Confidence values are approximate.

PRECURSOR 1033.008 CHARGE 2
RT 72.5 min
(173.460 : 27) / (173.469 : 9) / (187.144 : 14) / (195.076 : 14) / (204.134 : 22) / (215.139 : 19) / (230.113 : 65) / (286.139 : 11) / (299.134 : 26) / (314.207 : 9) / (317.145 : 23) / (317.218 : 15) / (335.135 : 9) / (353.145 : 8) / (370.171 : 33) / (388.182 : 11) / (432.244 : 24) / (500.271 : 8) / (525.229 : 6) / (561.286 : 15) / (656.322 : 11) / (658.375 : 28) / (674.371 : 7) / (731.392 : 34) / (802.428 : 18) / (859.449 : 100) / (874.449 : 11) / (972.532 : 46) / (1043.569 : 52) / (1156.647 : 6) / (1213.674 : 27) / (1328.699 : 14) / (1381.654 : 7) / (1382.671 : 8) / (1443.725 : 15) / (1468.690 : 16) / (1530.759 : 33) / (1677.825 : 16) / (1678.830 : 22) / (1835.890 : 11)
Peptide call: TQSAFSDDGLAIGAGLEDLGK
Estimated confidence: very strong
Also possible: none close
Modifications: none | Formula: C88H141N23O34 | Intensity explained: 76%
Labelled peaks: y2 204.134, b2 230.113, internal DGL 286.139, b3-H2O 299.134, b3 317.145, y3 317.218, b4-H2O 370.171, b4 388.182, y4 432.244, y5 561.286, y6 674.371, y7 731.392, y8 802.428, y9 859.449, y10 972.532, y11 1043.569, y12 1156.647, y13 1213.674, y14 1328.699, y15 1443.725, y16 1530.759, y17 1677.825, y17 M+1 1678.830, y19 1835.890

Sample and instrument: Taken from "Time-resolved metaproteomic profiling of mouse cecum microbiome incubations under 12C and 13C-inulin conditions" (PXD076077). Protein digestion was performed with trypsin. The fragmentation method was HCD, and the measurements were made on Orbitrap Fusion.